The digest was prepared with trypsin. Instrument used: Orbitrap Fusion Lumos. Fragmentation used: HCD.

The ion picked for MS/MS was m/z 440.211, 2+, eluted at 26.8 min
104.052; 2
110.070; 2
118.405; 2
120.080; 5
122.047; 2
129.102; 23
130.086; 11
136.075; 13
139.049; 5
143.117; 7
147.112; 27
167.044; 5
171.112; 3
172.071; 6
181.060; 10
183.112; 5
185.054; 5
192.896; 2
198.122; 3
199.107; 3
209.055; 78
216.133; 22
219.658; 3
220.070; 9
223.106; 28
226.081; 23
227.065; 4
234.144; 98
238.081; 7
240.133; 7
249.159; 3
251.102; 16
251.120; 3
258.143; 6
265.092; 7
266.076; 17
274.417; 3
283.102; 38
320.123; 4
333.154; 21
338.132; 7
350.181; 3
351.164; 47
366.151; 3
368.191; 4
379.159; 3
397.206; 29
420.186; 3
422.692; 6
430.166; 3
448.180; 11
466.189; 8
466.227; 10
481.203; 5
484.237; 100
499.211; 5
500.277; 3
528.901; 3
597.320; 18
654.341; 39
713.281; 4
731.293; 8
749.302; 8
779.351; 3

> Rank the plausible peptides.
(pyro)-QNGISYSK
Chance of being right: 99%

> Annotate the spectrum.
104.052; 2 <?>
110.070; 2 <?>
118.405; 2 <?>
120.080; 5 <?>
122.047; 2 <?>
129.102; 23 <y1-H2O>
130.086; 11 <y1-NH3>
136.075; 13 <immonium Y>
139.049; 5 <?>
143.117; 7 <internal GI-CO>
147.112; 27 <y1>
167.044; 5 <?>
171.112; 3 <internal GI>
172.071; 6 <internal NG>
181.060; 10 <?>
183.112; 5 <?>
185.054; 5 <?>
192.896; 2 <?>
198.122; 3 <?>
199.107; 3 <?>
209.055; 78 <b2-NH3>
216.133; 22 <y2-H2O>
219.658; 3 <?>
220.070; 9 <?>
223.106; 28 <internal SY-CO>
226.081; 23 <b2>
227.065; 4 <?>
234.144; 98 <y2>
238.081; 7 <?>
240.133; 7 <internal GIS-H2O>
249.159; 3 <?>
251.102; 16 <internal SY>
251.120; 3 <?>
258.143; 6 <internal GIS>
265.092; 7 <b3-H2O>
266.076; 17 <b3-NH3>
274.417; 3 <?>
283.102; 38 <b3>
320.123; 4 <internal SYS-H2O>
333.154; 21 <?>
338.132; 7 <internal SYS>
350.181; 3 <?>
351.164; 47 <?>
366.151; 3 <?>
368.191; 4 <?>
379.159; 3 <b4-NH3>
397.206; 29 <y3>
420.186; 3 <?>
422.692; 6 <?>
430.166; 3 <?>
448.180; 11 <?>
466.189; 8 <b5-NH3>
466.227; 10 <y4-H2O>
481.203; 5 <?>
484.237; 100 <y4>
499.211; 5 <?>
500.277; 3 <?>
528.901; 3 <?>
597.320; 18 <y5>
654.341; 39 <y6>
713.281; 4 <?>
731.293; 8 <?>
749.302; 8 <?>
779.351; 3 <?>

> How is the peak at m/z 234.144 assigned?
At m/z 234.144 the ion is y2, which denotes the last 2 residues (SK), charge 1+.

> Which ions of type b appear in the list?
b2 and b3.

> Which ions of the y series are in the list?
y1, y2, y3, y4, y5 and y6.

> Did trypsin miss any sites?
There are none.